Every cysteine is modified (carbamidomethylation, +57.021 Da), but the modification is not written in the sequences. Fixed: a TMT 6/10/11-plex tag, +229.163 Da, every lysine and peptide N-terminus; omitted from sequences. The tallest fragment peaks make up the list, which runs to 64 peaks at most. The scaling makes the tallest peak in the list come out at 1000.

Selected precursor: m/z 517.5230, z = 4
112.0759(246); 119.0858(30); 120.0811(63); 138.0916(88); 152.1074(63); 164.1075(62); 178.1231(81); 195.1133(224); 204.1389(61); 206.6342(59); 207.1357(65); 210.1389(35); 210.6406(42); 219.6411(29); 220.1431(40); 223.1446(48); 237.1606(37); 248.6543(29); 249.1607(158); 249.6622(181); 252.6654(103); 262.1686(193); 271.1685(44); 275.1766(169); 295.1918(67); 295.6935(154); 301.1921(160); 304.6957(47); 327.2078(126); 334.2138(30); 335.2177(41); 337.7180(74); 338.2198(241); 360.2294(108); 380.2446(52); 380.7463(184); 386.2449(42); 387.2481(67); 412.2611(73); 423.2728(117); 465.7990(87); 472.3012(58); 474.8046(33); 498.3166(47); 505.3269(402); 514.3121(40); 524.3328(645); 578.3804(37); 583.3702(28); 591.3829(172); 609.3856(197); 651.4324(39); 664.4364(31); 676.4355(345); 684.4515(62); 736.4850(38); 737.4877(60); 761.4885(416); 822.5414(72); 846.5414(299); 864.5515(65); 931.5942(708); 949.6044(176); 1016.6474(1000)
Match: LILDVFCGSQM(+15.99)HFVR - 60%
Observed mass: 2066.063 Da
Matched peaks:
- 120.0811: imm F
- 684.4515: b4

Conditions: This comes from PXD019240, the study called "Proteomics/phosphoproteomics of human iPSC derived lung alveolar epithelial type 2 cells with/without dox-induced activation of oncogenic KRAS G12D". The sample originates from Homo sapiens. Sample details: strain: iPSC line with NKX2-1 GFP and SFTPC tdTomato reporters; material: iPSC-derived alveolar epithelial type 2 cells; genotype: doxycycline-inducible KRAS G12D in AAVS1; extract: whole proteome; tmt mix: doxycycline vs vehicle. Proteolytic enzyme: trypsin. Analysis was carried out on Q Exactive HF-X. These are deconvoluted peaks, so an ion of higher charge, the precursor included, can appear at its 1+ m/z.